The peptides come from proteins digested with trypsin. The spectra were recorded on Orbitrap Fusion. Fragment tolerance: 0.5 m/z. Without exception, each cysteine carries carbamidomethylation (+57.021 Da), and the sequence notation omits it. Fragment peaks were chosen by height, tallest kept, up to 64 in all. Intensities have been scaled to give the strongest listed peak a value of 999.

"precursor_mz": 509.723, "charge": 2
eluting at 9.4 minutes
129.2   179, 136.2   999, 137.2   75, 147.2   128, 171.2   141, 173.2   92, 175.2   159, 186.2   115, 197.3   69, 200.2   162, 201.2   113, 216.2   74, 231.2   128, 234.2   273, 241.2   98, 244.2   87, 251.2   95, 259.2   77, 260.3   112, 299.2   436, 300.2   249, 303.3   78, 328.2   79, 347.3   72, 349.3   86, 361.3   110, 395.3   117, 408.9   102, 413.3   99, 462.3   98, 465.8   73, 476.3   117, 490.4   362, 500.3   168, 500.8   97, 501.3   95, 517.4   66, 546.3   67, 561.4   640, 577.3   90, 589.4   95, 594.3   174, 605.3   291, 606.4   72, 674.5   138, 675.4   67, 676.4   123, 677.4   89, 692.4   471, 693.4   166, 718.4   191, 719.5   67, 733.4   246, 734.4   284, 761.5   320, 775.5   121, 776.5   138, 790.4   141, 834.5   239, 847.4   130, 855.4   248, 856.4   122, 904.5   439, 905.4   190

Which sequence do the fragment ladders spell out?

Converting the precursor at m/z 509.723 (2+) to neutral mass gives 1017.431 Da.

The y ions, taken from the C-terminus, build up from water plus a proton (19.018):
y1 147.2: +128.2 = K/Q
y2 234.2: +87.0 = S
y3 349.3: +115.1 = D
y4 462.3: +113.0 = L/I
y5 577.3: +115.0 = D
y6 692.4: +115.1 = D
y7 855.4: +163.0 = Y
Taking the last y ion from MH+ leaves 163.0 = Y

Match = YYDDLDSK, mass (calc.) = 1017.429 Da. The steps do not tell L from I or K from Q, so the letters chosen there are not shown by the ladders.

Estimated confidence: 0.99
Ion assignments: 129.2 y1-H2O | 147.2 y1 | 216.2 y2-H2O | 234.2 y2 | 299.2 a2 | 349.3 y3 | 462.3 y4 | 500.8 p-H2O++ | 577.3 y5 | 692.4 y6 | 693.4 y6 13C | 855.4 y7 | 856.4 y7 13C